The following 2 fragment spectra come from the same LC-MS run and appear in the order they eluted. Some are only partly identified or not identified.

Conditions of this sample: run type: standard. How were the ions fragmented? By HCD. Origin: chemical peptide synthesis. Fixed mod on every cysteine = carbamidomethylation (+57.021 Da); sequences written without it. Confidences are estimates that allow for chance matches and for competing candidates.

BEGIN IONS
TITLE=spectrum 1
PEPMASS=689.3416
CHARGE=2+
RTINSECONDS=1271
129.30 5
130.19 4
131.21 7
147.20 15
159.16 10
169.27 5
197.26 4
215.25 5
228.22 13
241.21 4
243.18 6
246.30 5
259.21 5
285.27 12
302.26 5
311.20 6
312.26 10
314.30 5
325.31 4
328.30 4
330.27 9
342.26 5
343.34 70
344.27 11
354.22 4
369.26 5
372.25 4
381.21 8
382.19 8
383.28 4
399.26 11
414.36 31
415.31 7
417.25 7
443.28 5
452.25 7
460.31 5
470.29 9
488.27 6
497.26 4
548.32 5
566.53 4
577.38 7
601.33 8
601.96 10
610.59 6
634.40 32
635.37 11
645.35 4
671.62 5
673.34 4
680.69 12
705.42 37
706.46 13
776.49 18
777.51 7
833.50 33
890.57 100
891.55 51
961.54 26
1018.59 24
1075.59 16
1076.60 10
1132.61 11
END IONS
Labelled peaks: no ion series assigned
Proposed peptide: ASSGGGAGGAAGYAPVK (60%)

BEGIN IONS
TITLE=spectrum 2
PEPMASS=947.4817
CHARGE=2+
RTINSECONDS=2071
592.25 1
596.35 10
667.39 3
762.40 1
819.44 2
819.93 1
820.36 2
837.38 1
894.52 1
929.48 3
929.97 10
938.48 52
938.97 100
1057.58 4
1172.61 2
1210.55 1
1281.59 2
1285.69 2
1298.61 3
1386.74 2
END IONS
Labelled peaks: 596.35 -> y6; 667.39 -> y7; 894.52 -> y9; 1057.58 -> y10; 1172.61 -> y11; 1285.69 -> y12; 1386.74 -> y13; 762.40 -> y14++; 837.38 -> b7; 1298.61 -> b11; 592.25 -> b5-NH3; 820.36 -> b7-NH3; 1210.55 -> b10-NH3; 1281.59 -> b11-NH3; 938.48 -> precursor-H2O++; 938.97 -> precursor-NH3++
Proposed peptide: QQNHTLDYNLAPGPLGR (99%)
Precursor mass error: -0.2 ppm